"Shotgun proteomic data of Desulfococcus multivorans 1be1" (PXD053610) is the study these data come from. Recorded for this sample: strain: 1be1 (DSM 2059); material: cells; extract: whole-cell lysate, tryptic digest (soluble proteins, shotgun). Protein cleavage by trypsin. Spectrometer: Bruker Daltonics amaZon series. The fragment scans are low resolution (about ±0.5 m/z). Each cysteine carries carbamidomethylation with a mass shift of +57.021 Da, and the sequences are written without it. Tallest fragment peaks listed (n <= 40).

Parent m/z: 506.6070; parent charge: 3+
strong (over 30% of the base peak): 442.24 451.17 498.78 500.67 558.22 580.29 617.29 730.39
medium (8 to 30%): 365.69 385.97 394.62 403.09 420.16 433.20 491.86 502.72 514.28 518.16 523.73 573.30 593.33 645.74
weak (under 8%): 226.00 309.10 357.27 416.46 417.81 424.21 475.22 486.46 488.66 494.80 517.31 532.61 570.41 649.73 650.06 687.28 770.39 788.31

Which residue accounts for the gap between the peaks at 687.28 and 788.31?
The two peaks differ by 101.03; this matches threonine (T), residue mass 101.05.

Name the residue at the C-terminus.
Residue: lysine (K).

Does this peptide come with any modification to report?
No modifications to list.

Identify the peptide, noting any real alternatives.
1. IDKDNTTIVDGAGAK: firm, 99%

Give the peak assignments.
{"y5": 403.09, "y6": 518.16, "y7": 617.29, "y7++": 309.10, "y8": 730.39, "y8++": 365.69, "y9++": 416.46, "y11++": 523.73, "y13++": 645.74, "b6": 687.28, "b7": 788.31, "b7++": 394.62, "b8++": 451.17, "b10++": 558.22, "b7-H2O": 770.39, "b8-H2O++": 442.24, "b9-H2O++": 491.86}

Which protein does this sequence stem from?
Chaperonin GroEL (groEL, S7TTN3), residues 325 to 339.

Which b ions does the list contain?
b6, b7, b8 and b10.

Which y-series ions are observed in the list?
y5, y6, y7, y8, y9, y11 and y13.